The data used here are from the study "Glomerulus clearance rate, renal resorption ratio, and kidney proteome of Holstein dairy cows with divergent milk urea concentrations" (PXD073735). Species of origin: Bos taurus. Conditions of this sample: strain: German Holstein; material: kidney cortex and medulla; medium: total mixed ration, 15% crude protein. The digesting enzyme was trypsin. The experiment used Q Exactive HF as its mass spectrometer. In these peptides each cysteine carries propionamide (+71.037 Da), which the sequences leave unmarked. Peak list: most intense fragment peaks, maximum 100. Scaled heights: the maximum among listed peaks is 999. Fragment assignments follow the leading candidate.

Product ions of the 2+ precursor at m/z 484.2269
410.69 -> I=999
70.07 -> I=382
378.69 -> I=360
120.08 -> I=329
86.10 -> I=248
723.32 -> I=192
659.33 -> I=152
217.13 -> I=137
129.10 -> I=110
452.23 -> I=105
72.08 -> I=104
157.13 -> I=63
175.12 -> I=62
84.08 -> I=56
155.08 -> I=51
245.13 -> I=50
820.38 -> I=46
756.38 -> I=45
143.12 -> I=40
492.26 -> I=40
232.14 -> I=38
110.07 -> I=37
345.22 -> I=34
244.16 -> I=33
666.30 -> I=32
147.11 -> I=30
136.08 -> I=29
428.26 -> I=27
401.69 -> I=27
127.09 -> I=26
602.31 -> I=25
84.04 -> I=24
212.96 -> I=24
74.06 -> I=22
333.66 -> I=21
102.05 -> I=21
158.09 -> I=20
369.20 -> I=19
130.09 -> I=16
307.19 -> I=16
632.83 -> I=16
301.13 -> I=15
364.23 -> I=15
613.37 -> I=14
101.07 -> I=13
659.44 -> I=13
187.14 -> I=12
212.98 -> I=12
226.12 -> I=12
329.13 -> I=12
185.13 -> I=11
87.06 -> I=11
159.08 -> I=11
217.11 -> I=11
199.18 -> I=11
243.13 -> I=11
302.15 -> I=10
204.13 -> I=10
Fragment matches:
  70.07 immonium P
  86.10 immonium L/I
  120.08 immonium F
  127.09 int. PG-CO
  155.08 int. PG
  158.09 y1-NH3
  175.12 y1
  217.13 a2
  232.14 y2
  245.13 b2
  302.15 b3
  329.13 int. PGC
  333.66 y5 2+
  345.22 y3
  378.69 y7-CH4SO 2+
  410.69 y7 2+
  428.26 y4-CH4SO
  452.23 p-CH4SO 2+
  492.26 y4
  602.31 y5-CH4SO
  659.33 y6-CH4SO
  666.30 y5
  723.32 y6
  756.38 y7-CH4SO
  820.38 y7
What it could be:
* FPGCM[+15.9949]LGR	99%
Formula: C41H66N12O11S2
Precursor error: -2.4 ppm
Source protein: Phosphoenolpyruvate carboxykinase [GTP], mitochondrial (PCK2, F1MDS3)
Species: Bos taurus
Observed mass: 966.439 Da